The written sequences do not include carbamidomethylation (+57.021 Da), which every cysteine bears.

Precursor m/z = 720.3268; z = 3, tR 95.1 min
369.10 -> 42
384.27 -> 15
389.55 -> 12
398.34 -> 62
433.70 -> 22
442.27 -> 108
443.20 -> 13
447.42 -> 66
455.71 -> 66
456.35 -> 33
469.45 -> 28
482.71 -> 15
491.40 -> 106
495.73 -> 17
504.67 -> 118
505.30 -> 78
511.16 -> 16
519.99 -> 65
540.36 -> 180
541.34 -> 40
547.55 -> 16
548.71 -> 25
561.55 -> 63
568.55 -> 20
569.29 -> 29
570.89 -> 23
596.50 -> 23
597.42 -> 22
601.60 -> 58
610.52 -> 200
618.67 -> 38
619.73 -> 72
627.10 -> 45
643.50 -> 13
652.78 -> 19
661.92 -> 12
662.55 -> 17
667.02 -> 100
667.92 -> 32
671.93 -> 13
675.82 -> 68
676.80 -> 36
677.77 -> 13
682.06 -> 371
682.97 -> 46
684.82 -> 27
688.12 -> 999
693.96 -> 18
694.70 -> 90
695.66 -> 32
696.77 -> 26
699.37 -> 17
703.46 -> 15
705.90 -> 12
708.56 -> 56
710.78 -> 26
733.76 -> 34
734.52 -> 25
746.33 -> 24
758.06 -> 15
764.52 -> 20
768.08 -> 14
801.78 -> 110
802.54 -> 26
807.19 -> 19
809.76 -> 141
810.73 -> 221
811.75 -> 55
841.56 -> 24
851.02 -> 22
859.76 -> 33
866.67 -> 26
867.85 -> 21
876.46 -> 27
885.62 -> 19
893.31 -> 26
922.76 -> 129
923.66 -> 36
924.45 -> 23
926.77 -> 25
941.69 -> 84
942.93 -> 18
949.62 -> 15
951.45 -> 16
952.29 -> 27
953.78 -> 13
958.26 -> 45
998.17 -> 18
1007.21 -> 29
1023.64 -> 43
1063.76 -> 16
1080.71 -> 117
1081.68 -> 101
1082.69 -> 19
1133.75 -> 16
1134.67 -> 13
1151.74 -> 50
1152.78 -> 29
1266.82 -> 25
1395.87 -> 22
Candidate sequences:
1) RTS(ph)DSHEDAGTLDFSSLLK (75%)
2) RT(ph)SDSHEDAGTLDFSSLLK (25%)
The doubt is over which residue is modified.
Source protein: Myosin-binding protein C, cardiac-type (Mybpc3, Q3UIK0) | Protein positions: 288-306
Fragment matches under the best match: 694.70 [y6], 809.76 [y7], 922.76 [y8], 1023.64 [y9], 1080.71 [y10], 1151.74 [y11], 1266.82 [y12], 1395.87 [y13], 810.73 [y15^2], 764.52 [b6], 1007.21 [b18^2], 442.27 [b4-H3PO4], 876.46 [b7-NH3], 398.34 [b7-H3PO4^2], 491.40 [b9-H3PO4^2], 519.99 [b10-H3PO4^2], 627.10 [b12-H3PO4^2], 667.02 [b12-H2O^2], 941.69 [b17-H2O^2], 958.26 [b18-H3PO4^2], 540.36 [b4 or b9^2], 610.52 [b11-H2O^2 or b5-NH3], 801.78 [b15-H3PO4^2 or y15-H2O^2], 688.12 [p-H3PO4^3], 443.20 [b4-H3PO4 M+1], 695.66 [y6 M+1], 923.66 [y8 M+1], 1081.68 [y10 M+1], 1152.78 [y11 M+1]

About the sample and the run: Organism: Mus musculus. Conditions of this sample: material: heart; extract: phosphopeptide enrichment (Fe-IMAC); method: LTQ Orbitrap Velos, CID ion trap MS/MS. The proteins had been digested by trypsin. Precursor fragmentation: CID. MS2 resolution: low (0.5 m/z tolerance).